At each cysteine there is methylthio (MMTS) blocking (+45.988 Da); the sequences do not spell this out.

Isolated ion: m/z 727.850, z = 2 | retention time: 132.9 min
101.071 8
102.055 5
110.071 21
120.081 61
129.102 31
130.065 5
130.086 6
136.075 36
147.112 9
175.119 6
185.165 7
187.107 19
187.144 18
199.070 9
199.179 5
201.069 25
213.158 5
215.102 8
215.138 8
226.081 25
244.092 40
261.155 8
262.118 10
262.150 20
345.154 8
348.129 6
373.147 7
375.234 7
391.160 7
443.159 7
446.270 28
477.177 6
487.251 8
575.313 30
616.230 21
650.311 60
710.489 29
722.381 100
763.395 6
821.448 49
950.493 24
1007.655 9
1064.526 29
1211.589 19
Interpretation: ENFNEVFEAIRS
Conf.: very strong, 99%
Other contenders: n/a
Chemical formula: C64H95N17O22; Calculated monoisotopic mass: 1453.6838 Da; Share of listed intensity explained: 54%; Cleavages seen: 9 of 11; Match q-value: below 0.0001; From protein: Chromatin structure-remodeling complex protein RSC3 (RSC3, Q06639); Residues: 874-885
Explained peaks:
  262.15 y2
  375.23 y3
  446.27 y4
  575.31 y5
  722.38 y6
  821.45 y7
  950.49 y8
  1064.53 y9
  244.09 b2
  391.16 b3
  226.08 b2-H2O
  373.15 b3-H2O
  616.23 b5-H2O
  102.06 a1
  262.12 internal-NF
  120.08 Imm-F

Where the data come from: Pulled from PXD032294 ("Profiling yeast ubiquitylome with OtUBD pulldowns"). The biological material was derived from Saccharomyces cerevisiae. Sample conditions: material: whole cell lysate, affinity pulldown eluate; medium: YPD; time: mid-exponential phase. Proteins were proteolysed with trypsin. Which instrument? Q Exactive.